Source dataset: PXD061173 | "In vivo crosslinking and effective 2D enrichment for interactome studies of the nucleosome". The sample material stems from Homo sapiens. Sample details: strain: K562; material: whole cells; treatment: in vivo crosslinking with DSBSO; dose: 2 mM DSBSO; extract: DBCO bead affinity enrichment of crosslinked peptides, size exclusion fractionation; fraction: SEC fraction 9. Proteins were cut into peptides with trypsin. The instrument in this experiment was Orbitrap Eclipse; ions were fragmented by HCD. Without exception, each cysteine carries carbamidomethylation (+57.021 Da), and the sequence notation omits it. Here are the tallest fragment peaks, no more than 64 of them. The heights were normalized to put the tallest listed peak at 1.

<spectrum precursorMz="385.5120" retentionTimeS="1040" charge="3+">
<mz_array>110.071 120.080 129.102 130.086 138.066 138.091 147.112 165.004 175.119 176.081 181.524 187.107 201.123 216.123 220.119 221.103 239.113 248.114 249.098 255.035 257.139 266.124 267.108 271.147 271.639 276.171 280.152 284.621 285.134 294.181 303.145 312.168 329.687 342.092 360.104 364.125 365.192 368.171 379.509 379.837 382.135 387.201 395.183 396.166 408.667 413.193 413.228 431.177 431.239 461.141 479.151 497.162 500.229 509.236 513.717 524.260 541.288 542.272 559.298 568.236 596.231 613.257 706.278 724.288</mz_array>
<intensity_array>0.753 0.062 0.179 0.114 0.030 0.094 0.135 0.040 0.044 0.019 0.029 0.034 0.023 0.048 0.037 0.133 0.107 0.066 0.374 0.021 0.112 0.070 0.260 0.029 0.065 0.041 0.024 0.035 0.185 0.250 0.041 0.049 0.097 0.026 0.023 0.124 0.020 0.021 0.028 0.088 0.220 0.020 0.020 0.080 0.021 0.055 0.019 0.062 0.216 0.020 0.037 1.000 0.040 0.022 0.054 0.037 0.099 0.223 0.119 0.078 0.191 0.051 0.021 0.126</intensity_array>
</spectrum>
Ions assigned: y1 +K = 147.11 | y2 +F = 294.18 | y3 +H = 431.24 | y3^2 = 216.12 | y4 +Q = 559.30 | y4^2 = 280.15 | y5^2 +V = 329.69 | y6^2 +D = 387.20 | y8^2 +ED = 509.24 | b2 +HE = 267.11 | b3 +D = 382.14 | b4 +D = 497.16 | b5 +V = 596.23 | b6 +Q = 724.29 | b7^2 +H = 431.18 | y1-H2O = 129.10 | y1-NH3 = 130.09 | y2-H2O = 276.17 | y3-H2O = 413.23 | y4-H2O = 541.29 | y4-NH3 = 542.27 | y4-NH3^2 = 271.64 | y8-H2O^2 = 500.23 | b2-H2O = 249.10 | b3-H2O = 364.13 | b4-H2O = 479.15 | b6-H2O = 706.28 | a2 = 239.11 | a5 = 568.24 | parent-H2O^3 = 379.51 | parent-NH3^3 = 379.84 | HF-CO internal = 257.14 | QH internal = 266.12 | HF internal = 285.13 | EDD-H2O internal = 342.09 | EDD internal = 360.10 | VQH internal = 365.19 | QHF internal = 413.19 | imm(H) = 110.07 | imm(F) = 120.08
Call: HEDDVQHFK - 99%
Monoisotopic mass: 1153.5152 Da
Error: -0.9 ppm
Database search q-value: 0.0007
Source protein: GRB2-related adapter protein 2 (GRAP2, O75791)
Species: Homo sapiens
Neutral mass: 1153.514 Da